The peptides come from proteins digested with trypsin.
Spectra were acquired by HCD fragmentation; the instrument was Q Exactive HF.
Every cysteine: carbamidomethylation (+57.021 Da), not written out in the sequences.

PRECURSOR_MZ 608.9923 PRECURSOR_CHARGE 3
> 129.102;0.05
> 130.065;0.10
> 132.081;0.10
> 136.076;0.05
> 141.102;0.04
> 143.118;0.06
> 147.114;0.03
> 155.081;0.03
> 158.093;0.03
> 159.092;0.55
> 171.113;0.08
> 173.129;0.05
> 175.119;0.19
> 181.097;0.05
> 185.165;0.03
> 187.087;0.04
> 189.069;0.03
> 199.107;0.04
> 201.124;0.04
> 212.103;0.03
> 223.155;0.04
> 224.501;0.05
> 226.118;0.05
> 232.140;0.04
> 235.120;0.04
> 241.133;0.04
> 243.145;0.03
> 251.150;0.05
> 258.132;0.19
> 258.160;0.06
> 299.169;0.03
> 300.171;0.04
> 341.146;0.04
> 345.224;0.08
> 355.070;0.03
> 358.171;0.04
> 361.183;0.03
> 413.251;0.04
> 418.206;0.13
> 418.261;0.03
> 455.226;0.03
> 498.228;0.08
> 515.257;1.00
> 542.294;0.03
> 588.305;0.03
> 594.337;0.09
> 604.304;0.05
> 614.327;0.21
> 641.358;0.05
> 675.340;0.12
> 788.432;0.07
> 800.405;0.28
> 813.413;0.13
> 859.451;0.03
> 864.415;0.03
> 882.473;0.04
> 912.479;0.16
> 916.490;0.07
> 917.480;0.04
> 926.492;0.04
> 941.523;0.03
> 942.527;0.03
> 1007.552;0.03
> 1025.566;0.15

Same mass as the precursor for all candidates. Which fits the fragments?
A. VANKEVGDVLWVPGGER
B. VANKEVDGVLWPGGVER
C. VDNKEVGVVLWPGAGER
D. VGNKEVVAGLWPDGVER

(A)
Series b and y, matched ions: 15 for A, 10 for B, 4 for C and 1 for D.

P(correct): 99%
Fragment ions:
y5+ 515.257
imm(W) 159.092
y7+ 800.405
y6+ 614.327
y5++ 258.132
y1+ 175.119
b9+ 912.479
b10+ 1025.566
b8+ 813.413
y4+ 418.206
y5-NH3+ 498.228
b2+ 171.113
a2+ 143.118
b6+ 641.358
y3++ 181.097
LW internal 300.171
PGGE internal 341.146
b4+ 413.251
PG internal 155.081
b5+ 542.294
y3+ 361.183
PGG internal 212.103
b10-H2O+ 1007.552
NK internal 243.145
y1-NH3+ 158.093